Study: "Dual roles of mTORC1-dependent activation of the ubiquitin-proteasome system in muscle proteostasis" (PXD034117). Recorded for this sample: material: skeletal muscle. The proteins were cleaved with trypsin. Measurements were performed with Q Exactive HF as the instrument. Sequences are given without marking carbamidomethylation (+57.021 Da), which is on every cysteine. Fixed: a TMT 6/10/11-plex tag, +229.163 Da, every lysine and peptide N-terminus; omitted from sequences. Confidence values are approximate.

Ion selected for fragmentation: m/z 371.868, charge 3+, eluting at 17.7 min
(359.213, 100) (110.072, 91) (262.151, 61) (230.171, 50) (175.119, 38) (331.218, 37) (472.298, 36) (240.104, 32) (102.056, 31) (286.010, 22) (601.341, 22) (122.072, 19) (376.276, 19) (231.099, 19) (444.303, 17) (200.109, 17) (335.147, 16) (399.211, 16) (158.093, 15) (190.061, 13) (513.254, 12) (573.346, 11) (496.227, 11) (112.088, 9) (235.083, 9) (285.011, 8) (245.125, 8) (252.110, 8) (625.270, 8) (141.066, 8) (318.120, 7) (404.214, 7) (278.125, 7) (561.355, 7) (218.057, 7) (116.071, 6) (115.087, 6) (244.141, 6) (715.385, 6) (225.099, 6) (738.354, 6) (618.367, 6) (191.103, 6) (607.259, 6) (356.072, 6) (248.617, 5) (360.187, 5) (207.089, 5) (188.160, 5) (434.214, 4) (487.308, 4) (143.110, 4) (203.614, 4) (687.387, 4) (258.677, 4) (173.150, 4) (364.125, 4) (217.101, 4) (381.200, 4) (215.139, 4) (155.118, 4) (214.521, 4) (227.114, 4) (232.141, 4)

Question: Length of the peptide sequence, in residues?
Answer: The peptide is 7 residues long.

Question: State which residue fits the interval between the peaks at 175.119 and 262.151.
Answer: Subtraction gives 87.032, which matches the residue mass of serine (S) (87.032).

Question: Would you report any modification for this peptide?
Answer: No reportable modification.

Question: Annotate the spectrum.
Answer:
ion	m/z
y1	175.119
y2	262.151
y3	399.211
y3^2	200.109
y4	513.254
b1	359.213
b2	472.298
b3	601.341
b4	715.385
y1-17	158.093
y2-18	244.141
y2-17	245.125
y3-18	381.200
y3-18^2	191.103
y4-17	496.227
y4-17^2	248.617
y5-17	625.270
y6-17	738.354
a1	331.218
a2	444.303
a3	573.346
a4	687.387
internal-HS-18	207.089
internal-HS	225.099
internal-NH	252.110
immonium E	102.056
immonium H	110.072
immonium R-17	112.088
intact tag	230.171

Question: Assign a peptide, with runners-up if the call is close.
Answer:
1. ELENHSR (confident)

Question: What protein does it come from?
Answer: Transcription factor EB (Tfeb, Q9R210), residues 296 to 302.

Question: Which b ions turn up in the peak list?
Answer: b1, b2, b3 and b4.

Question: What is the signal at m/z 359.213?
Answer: What appears at m/z 359.213 is b1, namely the first residue (E), charge 1+.

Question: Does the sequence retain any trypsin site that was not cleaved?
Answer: None.